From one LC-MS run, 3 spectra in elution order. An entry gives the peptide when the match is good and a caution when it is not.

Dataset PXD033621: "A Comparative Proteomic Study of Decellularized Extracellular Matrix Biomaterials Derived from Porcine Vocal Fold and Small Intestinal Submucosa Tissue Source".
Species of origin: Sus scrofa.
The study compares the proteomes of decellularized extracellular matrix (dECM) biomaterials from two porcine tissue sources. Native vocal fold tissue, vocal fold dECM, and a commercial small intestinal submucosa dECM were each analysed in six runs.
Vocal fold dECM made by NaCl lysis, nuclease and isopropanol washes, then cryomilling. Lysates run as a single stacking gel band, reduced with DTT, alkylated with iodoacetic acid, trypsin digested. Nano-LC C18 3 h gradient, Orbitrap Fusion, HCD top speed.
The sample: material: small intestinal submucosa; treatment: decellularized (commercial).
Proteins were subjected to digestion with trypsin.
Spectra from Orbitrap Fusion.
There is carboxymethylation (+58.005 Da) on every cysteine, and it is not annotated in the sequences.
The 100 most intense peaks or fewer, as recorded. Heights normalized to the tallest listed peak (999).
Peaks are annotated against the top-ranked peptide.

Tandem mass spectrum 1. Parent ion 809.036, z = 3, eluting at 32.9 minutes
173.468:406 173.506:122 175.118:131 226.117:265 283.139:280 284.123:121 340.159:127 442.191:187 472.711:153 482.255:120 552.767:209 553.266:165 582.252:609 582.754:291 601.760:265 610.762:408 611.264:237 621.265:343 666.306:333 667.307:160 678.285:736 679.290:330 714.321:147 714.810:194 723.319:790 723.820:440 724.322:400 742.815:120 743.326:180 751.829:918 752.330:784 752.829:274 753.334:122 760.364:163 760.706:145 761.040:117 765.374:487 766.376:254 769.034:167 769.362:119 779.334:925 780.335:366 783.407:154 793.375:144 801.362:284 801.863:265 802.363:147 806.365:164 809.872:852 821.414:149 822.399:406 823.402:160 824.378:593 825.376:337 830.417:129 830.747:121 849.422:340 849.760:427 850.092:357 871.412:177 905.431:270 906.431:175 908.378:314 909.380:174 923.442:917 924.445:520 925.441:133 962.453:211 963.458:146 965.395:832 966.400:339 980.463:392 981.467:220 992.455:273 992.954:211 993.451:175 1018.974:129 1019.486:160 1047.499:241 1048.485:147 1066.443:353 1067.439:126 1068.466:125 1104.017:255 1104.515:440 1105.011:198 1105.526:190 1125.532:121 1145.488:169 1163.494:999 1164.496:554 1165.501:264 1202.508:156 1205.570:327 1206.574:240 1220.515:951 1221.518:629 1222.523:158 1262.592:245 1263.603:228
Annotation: 175.118 y1 +R | 621.265 y5 | 678.285 y6 +G | 779.334 y7 +T | 908.378 y8 +E | 965.395 y9 +G | 1066.443 y10 +T | 1163.494 y11 +P | 582.252 y11^2+ | 1220.515 y12 +G | 610.762 y12^2+ | 723.319 y14^2+ +PQ | 751.829 y15^2+ +G | 801.362 y16^2+ +V | 992.455 y20^2+ | 442.191 b5 | 824.378 b9 | 923.442 b10 +V | 980.463 b11 +G | 1205.570 b13 +PQ | 1262.592 b14 +G | 1145.488 y11-18 | 1202.508 y12-18 | 601.760 y12-18^2+ | 714.321 y14-18^2+ | 714.810 y14-17^2+ | 742.815 y15-18^2+ | 769.362 y16-64^2+ | 806.365 b9-18 | 905.431 b10-18 | 962.453 b11-18 | 226.117 int. PQ | 283.139 int. GPQ | 284.123 int. GP[+15.9949]P[+15.9949] | 340.159 int. GPQG | 582.754 y11^2+ iso1 | 611.264 y12^2+ iso1 | 679.290 y6 iso1 | 723.820 y14^2+ iso1 | 724.322 y14^2+ iso2 | 752.330 y15^2+ iso1 | 752.829 y15^2+ iso2 | 753.334 y15^2+ iso3 | 780.335 y7 iso1 | 801.863 y16^2+ iso1 | 802.363 y16^2+ iso2 | 825.376 b9 iso1 | 906.431 b10-18 iso1 | 909.380 y8 iso1 | 924.445 b10 iso1 | 925.441 b10 iso2 | 963.458 b11-18 iso1 | 966.400 y9 iso1 | 981.467 b11 iso1 | 992.954 y20^2+ iso1 | 993.451 y20^2+ iso2 | 1067.439 y10 iso1 | 1164.496 y11 iso1 | 1165.501 y11 iso2 | 1206.574 b13 iso1 | 1221.518 y12 iso1 | 1222.523 y12 iso2 | 1263.603 b14 iso1
Candidates: {"TGP[+15.9949]P[+15.9949]GP[+15.9949]P[+15.9949]GVVGPQGPTGETGP[+15.9949]M[+15.9949]GER": "70%"}

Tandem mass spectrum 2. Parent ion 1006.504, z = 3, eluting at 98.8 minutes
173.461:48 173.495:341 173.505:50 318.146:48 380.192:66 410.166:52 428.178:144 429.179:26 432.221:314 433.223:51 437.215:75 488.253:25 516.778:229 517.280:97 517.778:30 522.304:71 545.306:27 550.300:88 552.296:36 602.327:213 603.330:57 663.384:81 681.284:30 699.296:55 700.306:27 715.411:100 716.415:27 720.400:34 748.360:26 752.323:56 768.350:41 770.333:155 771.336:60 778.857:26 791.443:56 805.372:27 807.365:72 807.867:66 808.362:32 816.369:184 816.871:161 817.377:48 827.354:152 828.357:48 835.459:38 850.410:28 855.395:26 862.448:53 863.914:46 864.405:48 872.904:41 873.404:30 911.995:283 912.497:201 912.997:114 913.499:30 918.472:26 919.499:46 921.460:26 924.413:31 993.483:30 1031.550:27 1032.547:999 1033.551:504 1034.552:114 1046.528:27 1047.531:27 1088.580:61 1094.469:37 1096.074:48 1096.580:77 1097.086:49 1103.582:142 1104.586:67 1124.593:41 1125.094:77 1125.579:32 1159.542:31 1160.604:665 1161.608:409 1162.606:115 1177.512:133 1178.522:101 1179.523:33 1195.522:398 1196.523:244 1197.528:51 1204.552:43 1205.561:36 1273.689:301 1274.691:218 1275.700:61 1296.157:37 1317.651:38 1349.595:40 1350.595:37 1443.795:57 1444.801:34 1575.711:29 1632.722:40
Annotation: 432.221 y4 | 545.306 y5 +L | 602.327 y6 +G | 715.411 y7 +L | 919.499 y9 +GF | 1032.547 y10 +P[+15.9949] | 516.778 y10^2+ | 1103.582 y11 +A | 552.296 y11^2+ | 1160.604 y12 +G | 1273.689 y13 +L | 1443.795 y15 +GI | 911.995 y19^2+ | 1096.074 y23^2+ | 1124.593 y24^2+ +G | 428.178 b5 | 699.296 b8 +P[+15.9949]GT | 770.333 b9 +A | 827.354 b10 +G | 924.413 b11 +P | 1094.469 b13 +P[+15.9949]G | 1195.522 b14 +T | 1349.595 b16 +PG | 410.166 b5-18 | 681.284 b8-18 | 752.323 b9-18 | 1177.512 b14-18 | 318.146 int. P[+15.9949]GF | 380.192 int. PGPQ | 437.215 int. PGPQG | 488.253 int. P[+15.9949]GFLG | 550.300 int. PGPQGI | 429.179 b5 iso1 | 433.223 y4 iso1 | 517.280 y10^2+ iso1 | 517.778 y10^2+ iso2 | 603.330 y6 iso1 | 700.306 b8 iso1 | 716.415 y7 iso1 | 771.336 b9 iso1 | 828.357 b10 iso1 | 912.497 y19^2+ iso1 | 912.997 y19^2+ iso2 | 913.499 y19^2+ iso3 | 1033.551 y10 iso1 | 1034.552 y10 iso2 | 1096.580 y23^2+ iso1 | 1097.086 y23^2+ iso2 | 1104.586 y11 iso1 | 1125.094 y24^2+ iso1 | 1161.608 y12 iso1 | 1162.606 y12 iso2 | 1178.522 b14-18 iso1 | 1179.523 b14-18 iso2 | 1196.523 b14 iso1 | 1197.528 b14 iso2 | 1274.691 y13 iso1 | 1275.700 y13 iso2 | 1350.595 b16 iso1 | 1444.801 y15 iso1
Candidates: {"GPSGEP[+15.9949]GTAGPP[+15.9949]GTPGPQGILGAP[+15.9949]GFLGLP[+15.9949]GSR": "75%"}

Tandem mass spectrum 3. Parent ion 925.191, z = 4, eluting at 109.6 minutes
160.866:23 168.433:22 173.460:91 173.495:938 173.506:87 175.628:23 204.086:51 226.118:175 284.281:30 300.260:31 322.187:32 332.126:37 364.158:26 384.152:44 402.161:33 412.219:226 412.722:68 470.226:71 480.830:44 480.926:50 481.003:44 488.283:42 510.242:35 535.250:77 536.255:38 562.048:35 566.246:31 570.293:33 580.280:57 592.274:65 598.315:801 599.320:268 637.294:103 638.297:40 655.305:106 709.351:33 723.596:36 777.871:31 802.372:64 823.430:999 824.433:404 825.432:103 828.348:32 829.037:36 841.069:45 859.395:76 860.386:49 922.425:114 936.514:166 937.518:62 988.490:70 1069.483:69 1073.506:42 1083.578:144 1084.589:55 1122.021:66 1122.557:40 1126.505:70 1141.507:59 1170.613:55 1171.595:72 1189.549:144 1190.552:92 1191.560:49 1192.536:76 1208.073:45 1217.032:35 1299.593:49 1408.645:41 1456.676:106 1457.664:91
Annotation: 598.315 y5 | 823.430 y7 +PQ | 412.219 y7^2+ | 936.514 y8 +L | 1083.578 y9 +F | 1170.613 y10 +S | 402.161 b5 | 655.305 b8 +PVG | 922.425 b11 +PP[+15.9949]G | 1189.549 b14 +PP[+15.9949]G | 1456.676 b17 +P[+15.9949]PG | 709.351 y6-17 | 384.152 b5-18 | 637.294 b8-18 | 226.118 int. PQ | 535.250 int. PP[+15.9949]GPP[+15.9949]G | 412.722 y7^2+ iso1 | 536.255 int. PP[+15.9949]GPP[+15.9949]G iso1 | 599.320 y5 iso1 | 638.297 b8-18 iso1 | 824.433 y7 iso1 | 825.432 y7 iso2 | 937.518 y8 iso1 | 1084.589 y9 iso1 | 1190.552 b14 iso1 | 1191.560 b14 iso2
Candidates: {"TGDAGPVGPP[+15.9949]GPP[+15.9949]GP[+15.9949]PGP[+15.9949]PGPPSGGFDFSFLPQPPQEK": "10%", "TGDAGPVGP[+15.9949]PGPP[+15.9949]GPP[+15.9949]GP[+15.9949]PGPPSGGFDFSFLPQPPQEK": "10%", "TGDAGPVGP[+15.9949]PGPP[+15.9949]GP[+15.9949]PGPP[+15.9949]GPPSGGFDFSFLPQPPQEK": "10%"}